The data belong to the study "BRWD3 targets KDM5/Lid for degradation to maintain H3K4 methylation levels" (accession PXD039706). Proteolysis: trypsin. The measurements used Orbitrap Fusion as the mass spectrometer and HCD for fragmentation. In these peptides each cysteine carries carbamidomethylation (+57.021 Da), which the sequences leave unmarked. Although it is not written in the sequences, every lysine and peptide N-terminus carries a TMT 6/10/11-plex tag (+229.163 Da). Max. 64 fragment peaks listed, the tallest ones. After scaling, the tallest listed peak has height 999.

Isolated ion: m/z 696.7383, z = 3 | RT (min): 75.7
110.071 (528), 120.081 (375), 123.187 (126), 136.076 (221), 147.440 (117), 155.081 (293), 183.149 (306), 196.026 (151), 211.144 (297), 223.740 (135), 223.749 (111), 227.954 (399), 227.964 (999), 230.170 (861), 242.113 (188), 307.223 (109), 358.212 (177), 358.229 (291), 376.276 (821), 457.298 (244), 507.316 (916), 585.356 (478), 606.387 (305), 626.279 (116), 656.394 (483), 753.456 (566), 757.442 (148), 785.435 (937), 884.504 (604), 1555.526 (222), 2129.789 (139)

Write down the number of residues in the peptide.
It contains 15 residues.

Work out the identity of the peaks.
785.435: b5+
507.316: y2+
230.170: cleaved tag
376.276: y1+
884.504: b6+
753.456: y4+
656.394: b4+
585.356: b3+
120.081: immonium F
183.149: internal PI-CO
606.387: y3+
211.144: internal PI
155.081: internal PG
358.229: b1+
457.298: b2+
242.113: internal PGS
358.212: internal PIF
757.442: a5+

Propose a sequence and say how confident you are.
QVQAEVPGSPIFVMK
Confidence in the match: near certain, 99%